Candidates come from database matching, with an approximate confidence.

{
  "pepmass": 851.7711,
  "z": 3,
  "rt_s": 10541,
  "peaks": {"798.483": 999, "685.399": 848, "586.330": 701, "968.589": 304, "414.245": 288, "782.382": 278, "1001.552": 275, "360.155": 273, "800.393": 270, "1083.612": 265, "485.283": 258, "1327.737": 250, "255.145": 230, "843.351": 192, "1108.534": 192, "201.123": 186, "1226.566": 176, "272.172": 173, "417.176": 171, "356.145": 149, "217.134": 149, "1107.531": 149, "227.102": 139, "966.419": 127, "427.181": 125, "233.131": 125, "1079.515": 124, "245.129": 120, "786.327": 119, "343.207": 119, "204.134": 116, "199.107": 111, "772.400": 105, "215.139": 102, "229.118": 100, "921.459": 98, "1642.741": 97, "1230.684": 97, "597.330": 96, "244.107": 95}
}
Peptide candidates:
- LGDGTLGWPEEAPFDGIIVTAAAPR [firm]
Modifications: none | Error: +0.1 ppm | Share of listed intensity explained: 81% | Bonds covered: 13 of 24 | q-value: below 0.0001 | From protein: Protein-L-isoaspartate O-methyltransferase (pcm, Q8KFW8) | Location: 128-152 | Taxon: Chlorobaculum tepidum | Observed mass: 2552.291 Da
What each peak is:
y2 +PR	272.172
y3 +A	343.207
y4 +A	414.245
y5 +A	485.283
y6 +T	586.330
y7 +V	685.399
y8 +I	798.483
y10 +GI	968.589
y11 +D	1083.612
y12 +F	1230.684
y13 +P	1327.737
b8	800.393
b12	1226.566
b16	1642.741
y2-NH3	255.145
b8-H2O	782.382
a8	772.400
PE-CO internal	199.107
VT internal	201.123
TL internal	215.139
PF-CO internal	217.134
PE internal	227.102
GW internal	244.107
PF internal	245.129
PEE internal	356.145
PFD internal	360.155
PFDG internal	417.176
PEEA internal	427.181

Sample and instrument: The analysed material came from Chlorobaculum tepidum TLS. Sample details: material: whole cell lysate; time: 20 hours post incubation. The proteins underwent trypsin digestion. The fragmentation method was HCD.